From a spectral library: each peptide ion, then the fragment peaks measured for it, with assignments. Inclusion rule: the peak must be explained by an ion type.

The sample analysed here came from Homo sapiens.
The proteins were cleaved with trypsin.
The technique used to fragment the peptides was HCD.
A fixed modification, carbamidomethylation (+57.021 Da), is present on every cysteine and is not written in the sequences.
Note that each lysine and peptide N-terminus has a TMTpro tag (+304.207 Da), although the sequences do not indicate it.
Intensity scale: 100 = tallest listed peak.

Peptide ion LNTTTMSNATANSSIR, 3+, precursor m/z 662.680
    158.092; 10.9 y1-NH3
    175.119; 38.9 y1
    186.087; 7.4 int NA
    202.082; 18.0 int SN
    273.119; 9.4 int SNA
    288.203; 7.0 y2
    305.216; 12.4 intact tag
    375.235; 8.9 y3
    390.305; 9.1 a1
    418.300; 50.2 b1
    462.267; 15.1 y4
    532.343; 69.0 b2
    559.284; 9.0 y5-NH3
    576.309; 35.6 y5
    605.396; 10.6 a3
    615.380; 20.5 b3-H2O
    633.390; 50.0 b3
    647.346; 60.8 y6
    706.443; 7.4 a4
    716.427; 38.5 b4-H2O
    730.382; 6.7 y7-H2O
    731.372; 6.7 y7-NH3
    734.438; 42.6 b4
    748.393; 100.0 y7
    801.418; 8.1 y8-H2O
    807.492; 7.6 a5
    817.474; 58.8 b5-H2O
    819.429; 54.6 y8
    835.485; 56.4 b5
    915.461; 6.6 y9-H2O
    916.450; 12.1 y9-NH3
    933.473; 44.6 y9
    966.525; 9.3 b6
    1002.495; 12.4 y10-H2O
    1003.480; 26.4 y10-NH3
    1020.505; 63.9 y10
    1035.548; 8.1 b7-H2O
    1134.524; 11.4 y11-NH3
    1151.538; 18.0 y11
    1235.570; 7.8 y12-NH3
    1252.593; 9.9 y12
Confidence: firm, 99%

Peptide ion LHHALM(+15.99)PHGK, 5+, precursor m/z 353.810
    110.071; 100.0 imm H
    181.108; 3.0 int HA-CO
    207.124; 6.6 int PH-CO
    209.103; 4.1 int HA
    226.164; 3.1 y1^2+
    231.477; 1.9 b3^3+
    235.119; 8.0 int PH
    247.130; 1.7 int HH-CO
    275.125; 1.5 int HH
    278.183; 2.2 b2^2+
    305.215; 18.4 intact tag
    323.205; 19.8 y3^2+
    346.713; 27.0 b3^2+
    371.731; 6.0 y4^2+
    382.231; 23.9 b4^2+
    390.305; 4.7 a1
    404.227; 1.8 y8^3+
    418.300; 17.7 b1
    438.773; 6.7 b5^2+
    451.321; 5.6 y1
    508.342; 21.0 y2
    527.364; 6.0 a2
    555.358; 32.5 b2
    645.401; 4.2 y3
    742.453; 1.8 y4
Confidence: firm, 99%

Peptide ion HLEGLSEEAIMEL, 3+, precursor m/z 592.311
    110.072; 15.6 imm H
    189.086; 5.1 int SE-CO
    199.071; 6.2 int SE-H2O
    201.087; 5.2 int EA
    217.082; 13.3 int SE
    233.095; 20.6 int ME-CO
    243.134; 57.5 y2-H2O
    259.092; 7.6 int EE
    261.090; 29.5 int ME
    261.144; 4.3 y2
    278.182; 4.4 b2^2+
    305.216; 4.6 intact tag
    312.119; 6.1 int EEA-H2O
    328.113; 7.5 int SEE-H2O
    330.129; 14.8 int EEA
    342.705; 16.3 b3^2+
    346.125; 17.0 int SEE
    371.215; 82.4 b4^2+
    417.162; 9.9 int SEEA
    427.757; 50.5 b5^2+
    442.274; 32.1 b1
    462.267; 61.7 b6-H2O^2+
    471.272; 55.0 b6^2+
    526.789; 51.4 b7-H2O^2+
    535.794; 54.9 b7^2+
    555.359; 18.6 b2
    600.314; 100.0 b8^2+
    626.828; 9.2 b9-H2O^2+
    635.833; 37.1 b9^2+
    684.399; 30.3 b3
    741.421; 31.1 b4
    826.512; 12.6 a5
    854.504; 40.5 b5
    941.540; 10.7 b6
    1070.576; 4.6 b7
    1270.655; 5.1 b9
Confidence: firm, 99%

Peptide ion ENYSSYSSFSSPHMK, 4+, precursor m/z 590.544
    110.071; 6.3 imm H
    120.081; 9.3 imm F
    136.075; 100.0 imm Y
    147.076; 2.3 int SS-CO
    157.060; 2.6 int SS-H2O
    175.071; 2.1 int SS
    207.112; 3.3 int SF-CO
    207.124; 2.8 int PH-CO
    223.107; 9.8 int YS-CO
    233.091; 3.0 int YS-H2O
    235.106; 1.7 int SF
    235.118; 7.8 int PH
    251.102; 3.7 int YS
    305.215; 4.8 intact tag
    320.123; 2.9 int YSS-H2O
    338.135; 1.2 int YSS
    360.214; 10.5 y3^2+
    408.740; 11.2 y4^2+
    434.257; 11.0 b1
    451.321; 17.9 y1
    452.257; 1.9 y5^2+
    495.772; 3.2 y6^2+
    520.305; 5.6 a2
    548.299; 45.2 b2
    569.306; 2.0 y7^2+
    569.807; 2.5 y7^2+ iso1
    582.361; 20.2 y2
    612.822; 3.7 y8^2+
    613.323; 4.7 y8^2+ iso1
    656.337; 6.1 y9^2+
    656.838; 7.0 y9^2+ iso1
    683.368; 6.8 a3
    711.363; 13.1 b3
    719.419; 8.1 y3
    737.866; 1.4 y10^2+
    738.371; 1.7 y10^2+ iso1
    780.384; 5.1 b4-H2O
    798.391; 5.2 b4
    816.471; 13.3 y4
    857.433; 1.5 a5
    867.417; 8.7 b5-H2O
    885.426; 5.5 b5
    903.505; 1.7 y5
    990.536; 2.4 y6
Confidence: firm, 99%